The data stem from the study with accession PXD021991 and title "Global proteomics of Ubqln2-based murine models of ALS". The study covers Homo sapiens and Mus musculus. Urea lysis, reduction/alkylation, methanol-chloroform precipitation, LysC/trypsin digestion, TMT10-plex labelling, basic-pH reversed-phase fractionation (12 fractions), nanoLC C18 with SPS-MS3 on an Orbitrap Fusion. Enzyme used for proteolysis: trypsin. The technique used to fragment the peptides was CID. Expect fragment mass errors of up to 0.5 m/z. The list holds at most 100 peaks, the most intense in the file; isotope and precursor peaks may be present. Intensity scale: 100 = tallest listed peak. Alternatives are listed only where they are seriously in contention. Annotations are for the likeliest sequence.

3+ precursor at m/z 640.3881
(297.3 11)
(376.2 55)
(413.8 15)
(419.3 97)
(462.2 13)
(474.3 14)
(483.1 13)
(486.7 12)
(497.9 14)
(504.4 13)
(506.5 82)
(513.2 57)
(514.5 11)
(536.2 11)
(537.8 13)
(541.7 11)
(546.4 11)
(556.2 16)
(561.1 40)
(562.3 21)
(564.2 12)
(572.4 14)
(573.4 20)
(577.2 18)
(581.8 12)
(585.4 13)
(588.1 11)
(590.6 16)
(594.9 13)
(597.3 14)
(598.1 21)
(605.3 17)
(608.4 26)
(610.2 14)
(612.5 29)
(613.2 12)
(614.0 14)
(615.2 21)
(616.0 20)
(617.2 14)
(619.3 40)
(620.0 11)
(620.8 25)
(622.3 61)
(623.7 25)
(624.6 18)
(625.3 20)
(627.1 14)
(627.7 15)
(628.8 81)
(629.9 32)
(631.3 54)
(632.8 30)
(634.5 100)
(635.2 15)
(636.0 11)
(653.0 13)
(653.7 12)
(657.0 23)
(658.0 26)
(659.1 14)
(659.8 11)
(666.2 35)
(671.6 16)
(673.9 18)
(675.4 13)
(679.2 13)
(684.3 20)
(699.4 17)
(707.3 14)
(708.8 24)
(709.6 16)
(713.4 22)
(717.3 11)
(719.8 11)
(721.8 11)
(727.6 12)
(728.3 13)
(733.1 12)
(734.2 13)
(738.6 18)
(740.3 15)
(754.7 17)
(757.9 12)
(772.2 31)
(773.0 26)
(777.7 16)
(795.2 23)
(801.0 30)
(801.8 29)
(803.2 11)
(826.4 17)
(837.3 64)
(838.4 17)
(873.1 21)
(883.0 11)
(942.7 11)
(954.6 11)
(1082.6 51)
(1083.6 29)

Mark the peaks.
[(376.2, "y1"), (513.2, "y2"), (612.5, "y3"), (740.3, "y5"), (837.3, "y6"), (419.3, "y6++"), (585.4, "b3"), (713.4, "b4"), (826.4, "b5"), (954.6, "b6"), (506.5, "b7++"), (1082.6, "b8"), (590.6, "b9++"), (619.3, "b10++"), (772.2, "b13++"), (634.5, "prec-H2O+++"), (838.4, "y6 iso1"), (1083.6, "b8 iso1")]

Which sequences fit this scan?
  (tmt)-LLEQLQGAPGAVHK(tmt): high, 99%

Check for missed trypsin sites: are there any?
Zero.